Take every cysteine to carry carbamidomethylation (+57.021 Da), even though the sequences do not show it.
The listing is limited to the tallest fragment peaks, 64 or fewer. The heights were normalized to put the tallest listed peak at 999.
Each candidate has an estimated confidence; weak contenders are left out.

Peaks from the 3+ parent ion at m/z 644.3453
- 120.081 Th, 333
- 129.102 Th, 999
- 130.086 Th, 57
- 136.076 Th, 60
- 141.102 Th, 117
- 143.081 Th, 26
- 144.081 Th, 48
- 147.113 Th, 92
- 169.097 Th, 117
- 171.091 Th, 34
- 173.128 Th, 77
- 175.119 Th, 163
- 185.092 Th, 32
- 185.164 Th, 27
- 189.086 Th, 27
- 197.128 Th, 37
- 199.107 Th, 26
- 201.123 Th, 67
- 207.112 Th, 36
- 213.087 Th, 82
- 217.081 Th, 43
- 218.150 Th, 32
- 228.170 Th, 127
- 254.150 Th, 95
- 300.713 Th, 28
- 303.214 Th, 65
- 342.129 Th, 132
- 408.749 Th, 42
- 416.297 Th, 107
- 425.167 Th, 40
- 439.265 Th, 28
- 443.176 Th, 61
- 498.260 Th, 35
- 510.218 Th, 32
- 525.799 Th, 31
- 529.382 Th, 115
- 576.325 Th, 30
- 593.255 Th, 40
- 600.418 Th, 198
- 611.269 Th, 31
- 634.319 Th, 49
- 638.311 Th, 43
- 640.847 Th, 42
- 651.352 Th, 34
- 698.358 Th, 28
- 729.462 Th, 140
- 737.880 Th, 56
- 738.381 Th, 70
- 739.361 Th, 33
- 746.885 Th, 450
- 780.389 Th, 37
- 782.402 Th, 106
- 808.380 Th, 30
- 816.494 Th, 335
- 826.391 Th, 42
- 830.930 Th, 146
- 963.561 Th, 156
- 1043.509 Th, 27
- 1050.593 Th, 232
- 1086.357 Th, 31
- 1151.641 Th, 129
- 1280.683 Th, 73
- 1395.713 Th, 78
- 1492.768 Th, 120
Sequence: [+43.0058]-VKPAPDETSFSEALLKR (secure, 99%)
Monoisotopic mass: 1930.0160 Da
Bond coverage: 16 of 16
Protein's organism: Homo sapiens
Precursor neutral mass: 1930.014 Da
Order taken from the database: none
Ions assigned: immonium F (120.081), int. PA-CO (141.102), b1 (143.081), int. PA (169.097), y1 (175.119), int. PD-CO (185.092), int. TS (189.086), int. PD (213.087), int. SE (217.081), b2-NH3 (254.150), y5++ (300.713), y2 (303.214), int. PDE (342.129), y7++ (408.749), y3 (416.297), b4 (439.265), int. PDET (443.176), int. PAPDE (510.218), y9++ (525.799), y4 (529.382), y10++ (576.325), y5 (600.418), int. PAPDET (611.269), b6-NH3 (634.319), y11++ (640.847), b6 (651.352), y12++ (698.358), y6 (729.462), y13-H2O++ (737.880), y13-H2O++ iso1 (738.381), y13++ (746.885), b7 (780.389), y14++ (782.402), y7 (816.494), y15++ (830.930), y8 (963.561), y9 (1050.593), y10 (1151.641), y11 (1280.683), y12 (1395.713), y13 (1492.768)

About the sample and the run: The sample comes from Homo sapiens. Sample conditions: clinical group: histologically normal; time: fetal; material: gut; extract: basic reversed-phase peptide fractionation; method: basic reversed-phase fractionation, LTQ Orbitrap Elite; fraction: 11. Proteins were digested with trypsin. Peptides were fragmented with HCD.